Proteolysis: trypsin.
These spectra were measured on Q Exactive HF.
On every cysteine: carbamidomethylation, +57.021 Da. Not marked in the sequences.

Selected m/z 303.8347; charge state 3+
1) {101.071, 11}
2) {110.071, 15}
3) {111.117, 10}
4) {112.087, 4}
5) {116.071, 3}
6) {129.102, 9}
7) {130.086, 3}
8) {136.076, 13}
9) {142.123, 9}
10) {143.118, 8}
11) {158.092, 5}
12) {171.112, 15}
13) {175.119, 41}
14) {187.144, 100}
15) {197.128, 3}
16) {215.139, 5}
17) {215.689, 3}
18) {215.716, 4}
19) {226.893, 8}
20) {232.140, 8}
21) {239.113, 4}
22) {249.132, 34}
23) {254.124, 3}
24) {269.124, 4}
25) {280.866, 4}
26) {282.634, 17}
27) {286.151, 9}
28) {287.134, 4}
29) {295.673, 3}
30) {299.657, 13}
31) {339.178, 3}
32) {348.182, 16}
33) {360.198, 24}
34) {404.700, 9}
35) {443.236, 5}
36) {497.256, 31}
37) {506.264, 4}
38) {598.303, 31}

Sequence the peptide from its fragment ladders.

The uncharged mass of the precursor at m/z 303.8347 (3+) is 908.482 Da.

y series | from C-terminus | start H2O + H+ (19.018):
y1 175.119: +156.101 = R
y2 232.140: +57.021 = G
y3 360.198: +128.058 = Q
y4 497.256: +137.058 = H
y5 598.303: +101.047 = T
Interval from the last y ion to the full peptide (MH+): 311.19 = unidentified residues

Reading, N- to C-terminus: <gap 311.19>THQGR (unresolved stretches are given as masses).

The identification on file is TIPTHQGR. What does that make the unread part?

The gap of 311.19 is TIP, calculated 311.185.
The whole peptide comes to 908.483 Da, against 908.482 measured.

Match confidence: 0.99
Peak annotations: [(101.071, "Q immonium"), (110.071, "H immonium"), (112.087, "R-NH3 immonium"), (158.092, "y1-NH3"), (175.119, "y1"), (187.144, "a2"), (197.128, "b2-H2O"), (215.139, "b2"), (232.140, "y2"), (239.113, "internal-TH"), (249.132, "y4++"), (299.657, "y5++"), (339.178, "y6-H2O++"), (348.182, "y6++"), (360.198, "y3"), (497.256, "y4"), (598.303, "y5")]